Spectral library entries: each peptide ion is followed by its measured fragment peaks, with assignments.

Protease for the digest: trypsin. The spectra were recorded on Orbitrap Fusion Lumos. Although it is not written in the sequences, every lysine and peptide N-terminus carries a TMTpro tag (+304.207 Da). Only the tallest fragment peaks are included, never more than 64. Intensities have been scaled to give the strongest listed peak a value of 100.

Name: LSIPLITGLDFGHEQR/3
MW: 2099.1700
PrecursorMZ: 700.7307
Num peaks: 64
175.118 3 y1
183.148 6 internal-IP-CO
211.144 10 internal-IP
215.138 2 internal-IT
226.821 10
230.169 1
254.149 2 internal-ITG-H2O
272.160 1 internal-ITG
285.142 2 y4(2+)
303.176 12 y2
305.214 2 intact tag
309.710 2
313.653 2 y5(2+)
324.227 3 internal-IPL
358.237 15
387.187 7 y6(2+)
390.302 2 a1
407.264 3
414.249 2
415.280 2
418.298 11 b1
432.218 4 y3
444.700 3 y7(2+)
458.774 5
487.319 9 b2-H2O
505.330 36 b2
515.316 3
521.843 2
529.751 3 y9(2+)
569.277 6 y4
580.277 4 y10(2+)
590.421 10 a3
600.403 15 b3-H2O
617.416 3
618.413 100 b3
626.299 13 y5
713.395 3
715.465 5 b4
728.334 1
756.339 3 y6-NH3
773.366 32 y6
800.555 6 a5
812.462 1
813.466 2
828.549 44 b5
871.371 2 y7-NH3
888.392 18 y7
916.541 2
917.546 2
941.628 4 b6
983.567 1
985.438 2
1001.476 7 y8
1058.498 25 y9
1115.523 2
1141.537 2 y10-H2O
1142.529 3 y10-NH3
1159.545 34 y10
1255.616 2
1272.630 12 y11
1385.712 2 y12
1386.719 2 y12 isotope
1482.766 3 y13
1483.759 4 y13 isotope
Match probability: 0.99

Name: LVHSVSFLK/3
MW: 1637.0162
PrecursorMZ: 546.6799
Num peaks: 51
110.071 52 imm H
207.114 3
225.099 4 internal-HS
226.816 18
226.832 6
230.170 12
233.179 2
240.790 2
256.130 2
262.165 2
305.215 14 intact tag
323.225 22
327.717 63 b3(2+)
357.235 16
362.227 65 b4-H2O(2+)
371.232 69 b4(2+)
397.764 18
406.770 6
411.761 12 b5-H2O(2+)
418.298 40 b1
433.273 8
446.272 7
451.320 68 y1
455.277 33 b6-H2O(2+)
461.305 16
464.283 16 b6(2+)
504.251 5
508.342 10
517.367 100 b2
551.681 5
564.404 36 y2
588.404 7
626.439 2
654.425 10 b3
661.381 2
664.427 3
680.323 10
701.484 3
711.475 15 y3
739.962 2
741.461 6 b4
745.397 3
758.512 3
798.505 37 y4
799.404 4
827.393 7
833.647 2
897.574 6 y5
928.563 2
984.605 8 y6
1240.912 2
Match probability: 0.99

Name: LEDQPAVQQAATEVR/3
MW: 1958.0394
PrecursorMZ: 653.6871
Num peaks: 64
226.818 24
228.134 4 internal-VQ
230.170 6
231.097 2 internal-TE
240.098 5
244.093 4 internal-DQ
257.161 3 y2-NH3
268.165 6 internal-PAV
274.187 14 y2
305.214 9 intact tag
311.135 7
323.225 6
328.163 2 internal-QQA
331.689 5
355.161 2
378.703 5 y7-H2O(2+)
390.304 4 a1
395.715 9
396.222 5 internal-QPAV
403.230 4 y3
418.243 5
418.298 26 b1
434.218 3
442.732 7 y8-H2O(2+)
444.245 11
451.321 6
504.276 10 y4
511.835 4
539.307 4
547.341 23 b2
552.367 3
558.333 3
575.313 24 y5
621.843 9
625.402 8
646.350 28 y6
662.367 37 b3
679.396 11
756.399 3 y7-H2O
757.386 7 y7-NH3
762.429 9 a4
773.404 5 b4-NH3
774.409 27 y7
790.425 100 b4
867.427 3
884.460 3 y8-H2O
885.441 13 y8-NH3
902.465 35 y8
902.561 5
930.525 3 a6
941.493 3 b6-NH3
958.515 21 b6
1001.536 19 y9
1010.925 3
1055.553 2 y10-NH3
1057.582 6 b7
1072.576 8 y10
1135.560 2
1145.682 5
1146.653 4
1147.666 4
1150.690 2
1151.696 8
1169.626 8 y11
Match probability: 0.99

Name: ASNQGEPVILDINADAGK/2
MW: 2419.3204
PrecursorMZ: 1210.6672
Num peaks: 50
117.693 7
164.344 8
216.010 7
226.818 100
230.169 8
305.215 12 intact tag
348.257 16 a1
376.250 38 b1
388.284 8
451.321 23 y1
463.283 16 b2
508.342 38 y2
577.326 24 b3
579.377 62 y3
629.981 7
672.315 7
694.406 16 y4
705.387 37 b4
745.352 11
762.403 18 b5
765.444 27 y5
863.454 16 a6
874.419 7 b6-NH3
879.486 31 y6
891.447 96 b6
912.095 8
932.481 7
988.493 11 b7
992.567 36 y7
1059.576 9 a8
1087.570 30 b8
1107.598 20 y8
1120.793 7
1156.064 11
1181.490 10
1200.655 26 b9
1220.677 25 y9
1333.765 13 y10
1334.769 21 y10 isotope
1428.763 20 b11
1529.885 27 y12
1530.889 36 y12 isotope
1542.849 9
1555.675 8
1715.970 8
1838.533 8
1842.952 9
2262.184 11
2266.202 13
2341.522 9
Match probability: 0.99